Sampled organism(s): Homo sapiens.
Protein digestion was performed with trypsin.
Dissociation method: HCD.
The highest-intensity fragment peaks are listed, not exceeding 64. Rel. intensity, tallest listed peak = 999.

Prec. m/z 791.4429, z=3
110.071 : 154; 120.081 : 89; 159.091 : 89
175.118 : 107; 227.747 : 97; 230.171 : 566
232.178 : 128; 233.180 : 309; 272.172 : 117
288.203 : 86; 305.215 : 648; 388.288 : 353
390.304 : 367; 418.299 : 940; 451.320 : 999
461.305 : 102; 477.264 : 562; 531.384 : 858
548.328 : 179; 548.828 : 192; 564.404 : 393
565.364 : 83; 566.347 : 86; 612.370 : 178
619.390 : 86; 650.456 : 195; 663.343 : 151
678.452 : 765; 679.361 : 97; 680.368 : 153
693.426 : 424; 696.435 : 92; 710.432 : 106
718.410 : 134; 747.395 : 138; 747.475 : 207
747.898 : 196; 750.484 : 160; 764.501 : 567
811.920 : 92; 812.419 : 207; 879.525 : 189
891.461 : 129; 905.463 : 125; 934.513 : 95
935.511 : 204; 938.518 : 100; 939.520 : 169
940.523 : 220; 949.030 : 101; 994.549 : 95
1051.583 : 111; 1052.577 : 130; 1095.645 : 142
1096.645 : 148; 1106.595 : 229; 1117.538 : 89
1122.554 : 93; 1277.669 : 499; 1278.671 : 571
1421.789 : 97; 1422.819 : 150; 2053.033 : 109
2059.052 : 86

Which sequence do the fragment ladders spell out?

The precursor has m/z 791.4429 and charge 3+, which gives a neutral mass of 2371.307 Da.

We read the y series from the C-terminus, starting from water plus a proton (19.018):
y1 451.320: +432.302 = K(+304.21)
y2 564.404: +113.084 = L/I
y3 750.484: +186.080 = W
y4 879.525: +129.041 = E
y5 994.549: +115.024 = D
y6 1051.583: +57.034 = G
y8 1277.669: +226.086 = a gap, perhaps E + P
Remaining mass between the last y ion and MH+: 1094.65 = a gap that this step does not resolve

Beginning at a proton (1.007), read the b ions from the N-terminus:
b2 477.264: +476.257 = a gap, perhaps D + G, after taking off the terminal +304.21
b3 663.343: +186.079 = W
b4 1095.645: +432.302 = K(+304.21)

Putting the steps together: [476.257]WK[TMTpro][226.086]GDEWLK[TMTpro]. This is not a full sequence. L is written for L/I.

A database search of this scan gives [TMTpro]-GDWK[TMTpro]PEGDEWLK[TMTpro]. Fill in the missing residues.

[TMTpro]-GD weighs 476.256, for the gap of 476.257.
PE weighs 226.095, for the gap of 226.086.
Total: 2371.299 Da calculated, 2371.307 Da from the precursor.

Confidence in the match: 99%
Peak labels:
m/z 451.320: y1
m/z 305.215: cleaved tag
m/z 1278.671: y8 isotope
m/z 477.264: b2
m/z 1277.669: y8
m/z 564.404: y2
m/z 747.898: b8++ isotope
m/z 548.828: b4++ isotope
m/z 879.525: y4
m/z 548.328: b4++
m/z 939.520: y10-H2O++
m/z 750.484: y3
m/z 663.343: b3
m/z 1096.645: b4 isotope
m/z 1095.645: b4
m/z 747.395: b8++
m/z 1052.577: y6 isotope
m/z 1051.583: y6
m/z 994.549: y5
m/z 811.920: b9++
m/z 159.091: W immonium